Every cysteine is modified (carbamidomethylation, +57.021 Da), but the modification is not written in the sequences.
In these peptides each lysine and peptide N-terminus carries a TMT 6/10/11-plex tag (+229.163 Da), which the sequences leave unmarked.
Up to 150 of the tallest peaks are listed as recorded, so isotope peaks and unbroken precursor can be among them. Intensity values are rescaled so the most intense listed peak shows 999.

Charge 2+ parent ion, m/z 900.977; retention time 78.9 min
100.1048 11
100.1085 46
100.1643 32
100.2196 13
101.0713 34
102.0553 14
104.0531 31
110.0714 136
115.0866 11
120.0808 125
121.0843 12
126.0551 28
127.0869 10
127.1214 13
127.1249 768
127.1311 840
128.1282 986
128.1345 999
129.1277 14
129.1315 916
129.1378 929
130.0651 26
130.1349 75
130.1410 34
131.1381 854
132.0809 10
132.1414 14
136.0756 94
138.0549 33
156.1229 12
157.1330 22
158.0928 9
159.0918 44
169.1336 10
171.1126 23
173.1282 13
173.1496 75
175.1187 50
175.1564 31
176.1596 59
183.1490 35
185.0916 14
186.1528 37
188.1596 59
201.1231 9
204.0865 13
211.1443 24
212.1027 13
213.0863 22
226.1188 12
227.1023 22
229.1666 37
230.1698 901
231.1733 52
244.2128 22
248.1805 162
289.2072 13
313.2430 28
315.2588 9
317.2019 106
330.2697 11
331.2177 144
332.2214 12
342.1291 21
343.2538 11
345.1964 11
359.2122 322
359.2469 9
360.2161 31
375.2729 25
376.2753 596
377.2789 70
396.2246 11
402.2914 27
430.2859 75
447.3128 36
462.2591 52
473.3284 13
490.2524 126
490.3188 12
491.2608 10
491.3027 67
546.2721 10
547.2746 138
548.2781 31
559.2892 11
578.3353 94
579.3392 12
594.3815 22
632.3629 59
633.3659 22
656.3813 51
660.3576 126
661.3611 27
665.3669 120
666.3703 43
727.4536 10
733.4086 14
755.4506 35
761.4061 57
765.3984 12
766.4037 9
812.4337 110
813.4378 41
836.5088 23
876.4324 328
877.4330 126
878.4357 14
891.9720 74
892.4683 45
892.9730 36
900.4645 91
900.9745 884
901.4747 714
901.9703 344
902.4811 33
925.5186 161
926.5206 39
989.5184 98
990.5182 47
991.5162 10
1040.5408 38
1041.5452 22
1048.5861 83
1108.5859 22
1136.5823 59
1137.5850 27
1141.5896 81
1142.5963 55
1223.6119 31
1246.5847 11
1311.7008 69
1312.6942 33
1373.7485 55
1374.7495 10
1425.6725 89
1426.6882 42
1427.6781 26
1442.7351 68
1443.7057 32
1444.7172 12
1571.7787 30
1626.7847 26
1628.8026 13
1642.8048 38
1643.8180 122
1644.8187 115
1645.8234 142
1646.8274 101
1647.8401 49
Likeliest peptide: EMGLTDLFSSDK - very high
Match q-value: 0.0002
Order taken from the database: none
Matched peaks: 102.06 E immonium, 104.05 M immonium, 120.08 F immonium, 121.08 F immonium iso1, 127.12 reporter, 127.12 reporter, 127.13 reporter, 128.13 reporter, 128.13 reporter, 129.13 reporter, 129.13 reporter, 129.14 reporter, 130.13 reporter, 130.14 reporter, 131.14 reporter, 132.14 reporter iso1, 171.11 int(GL), 230.17 cleaved tag, 231.17 cleaved tag iso1, 331.22 a1, 332.22 a1 iso1, 359.21 b1, 359.25 y1-NH3, 360.22 b1 iso1, 376.28 y1, 377.28 y1 iso1, 462.26 a2, 490.25 b2, 491.30 y2, 547.27 b3, 548.28 b3 iso1, 578.34 y3, 579.34 y3 iso1, 632.36 a4, 633.37 a4 iso1, 660.36 b4, 661.36 b4 iso1, 665.37 y4, 666.37 y4 iso1, 733.41 a5, 761.41 b5, 812.43 y5, 813.44 y5 iso1, 876.43 b6, 877.43 b6 iso1, 878.44 b6 iso2, 891.97 precursor-H2O++, 892.47 precursor-H2O++ iso1, 892.97 precursor-H2O++ iso2, 900.97 precursor++, 901.47 precursor++ iso1, 901.97 precursor++ iso2, 925.52 y6, 926.52 y6 iso1, 989.52 b7, 990.52 b7 iso1, 991.52 b7 iso2, 1040.54 y7, 1041.55 y7 iso1, 1108.59 a8, 1136.58 b8, 1137.59 b8 iso1, 1141.59 y8, 1142.60 y8 iso1, 1223.61 b9, 1311.70 y10, 1312.69 y10 iso1, 1425.67 b11, 1426.69 b11 iso1, 1442.74 y11

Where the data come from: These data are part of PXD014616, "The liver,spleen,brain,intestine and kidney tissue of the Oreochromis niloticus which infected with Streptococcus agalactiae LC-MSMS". Sample species: Oreochromis niloticus niloticus. Sample conditions: fraction: 10. For digestion, trypsin was used. Mass spectrometer: Q Exactive. Fragmentation method: HCD.